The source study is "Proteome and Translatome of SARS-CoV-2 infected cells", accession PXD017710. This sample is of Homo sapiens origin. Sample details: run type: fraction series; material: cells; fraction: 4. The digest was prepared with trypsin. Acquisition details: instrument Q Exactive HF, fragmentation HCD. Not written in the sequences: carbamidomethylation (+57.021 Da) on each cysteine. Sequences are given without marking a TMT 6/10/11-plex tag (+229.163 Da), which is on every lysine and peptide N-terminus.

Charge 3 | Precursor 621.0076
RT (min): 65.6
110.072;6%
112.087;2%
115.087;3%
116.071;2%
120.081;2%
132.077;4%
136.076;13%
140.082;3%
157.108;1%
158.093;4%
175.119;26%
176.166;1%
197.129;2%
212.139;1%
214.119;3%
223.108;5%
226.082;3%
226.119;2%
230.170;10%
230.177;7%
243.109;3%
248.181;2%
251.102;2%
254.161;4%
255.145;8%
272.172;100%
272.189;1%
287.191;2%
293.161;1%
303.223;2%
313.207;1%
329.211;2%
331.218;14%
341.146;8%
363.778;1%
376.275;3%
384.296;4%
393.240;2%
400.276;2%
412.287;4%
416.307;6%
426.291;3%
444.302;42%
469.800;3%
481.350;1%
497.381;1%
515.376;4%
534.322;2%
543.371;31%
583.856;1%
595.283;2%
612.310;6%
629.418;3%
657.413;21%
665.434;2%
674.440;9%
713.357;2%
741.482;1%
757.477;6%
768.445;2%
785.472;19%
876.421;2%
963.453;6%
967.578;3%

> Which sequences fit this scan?
1) TIVNQISYTPQDPR 99%

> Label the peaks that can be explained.
R-NH3 immonium (112.087) | Y immonium (136.076) | y1-H2O+ (157.108) | y1-NH3+ (158.093) | y1+ (175.119) | VN internal (214.119) | SY-CO internal (223.108) | PQ internal (226.119) | cleaved tag (230.170) | NQ internal (243.109) | SY internal (251.102) | y2-H2O+ (254.161) | y2-NH3+ (255.145) | y2+ (272.172) | a1+ (303.223) | b1+ (331.218) | PQD internal (341.146) | a2+ (416.307) | b2-H2O+ (426.291) | b2+ (444.302) | a3+ (515.376) | b3+ (543.371) | y5-NH3+ (595.283) | y5+ (612.310) | a4+ (629.418) | b4+ (657.413) | y6+ (713.357) | a5+ (757.477) | b5-NH3+ (768.445) | b5+ (785.472) | y7+ (876.421) | y8+ (963.453) | b7-H2O+ (967.578)

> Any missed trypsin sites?
No missed sites.

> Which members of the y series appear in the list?
y1, y2, y5, y6, y7 and y8.

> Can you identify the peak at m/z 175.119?
m/z: 175.119 | Ion: y1+ | Description: the last residue (R), charge 1+

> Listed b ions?
b1, b2, b3, b4 and b5.